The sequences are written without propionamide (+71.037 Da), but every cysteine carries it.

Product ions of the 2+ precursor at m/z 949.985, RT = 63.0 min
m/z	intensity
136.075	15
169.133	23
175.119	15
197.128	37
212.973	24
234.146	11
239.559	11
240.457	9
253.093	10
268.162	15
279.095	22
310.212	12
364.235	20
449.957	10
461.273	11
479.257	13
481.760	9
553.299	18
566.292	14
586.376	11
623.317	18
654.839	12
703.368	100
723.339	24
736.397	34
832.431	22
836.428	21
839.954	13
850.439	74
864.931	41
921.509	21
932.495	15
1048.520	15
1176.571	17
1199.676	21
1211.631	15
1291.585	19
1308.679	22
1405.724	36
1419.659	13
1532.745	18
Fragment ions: 234.146 (y2), 268.162 (b3), 310.212 (int. IPV), 461.273 (y4), 553.299 (int. PVLQD), 832.431 (y7), 864.931 (y16++), 1048.520 (y9), 1176.571 (y11), 1291.585 (y12), 1419.659 (y13), 1532.745 (y14)
Putative peptide: GIPVLQDGASEEEINLSK
Conf.: almost certain
Mods: none; Molecular formula: C81H135N21O31; Theoretical neutral mass: 1897.9633 Da; Matched intensity: 24%; Bond coverage: 10 of 17; Organism: Bos taurus; Peptide ends: one end was not made by the enzyme; Order not shown by the fragments: G1-I2, G8-A9, S10-E11, E12-I14, N15-L16, S17-K18

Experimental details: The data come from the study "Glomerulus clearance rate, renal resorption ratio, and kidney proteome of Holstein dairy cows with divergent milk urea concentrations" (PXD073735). Origin (species): Bos taurus. Conditions of this sample: strain: German Holstein; material: kidney cortex and medulla; medium: total mixed ration, 15% crude protein. Peptides were generated by digestion with trypsin. Note that the instrument was Q Exactive HF.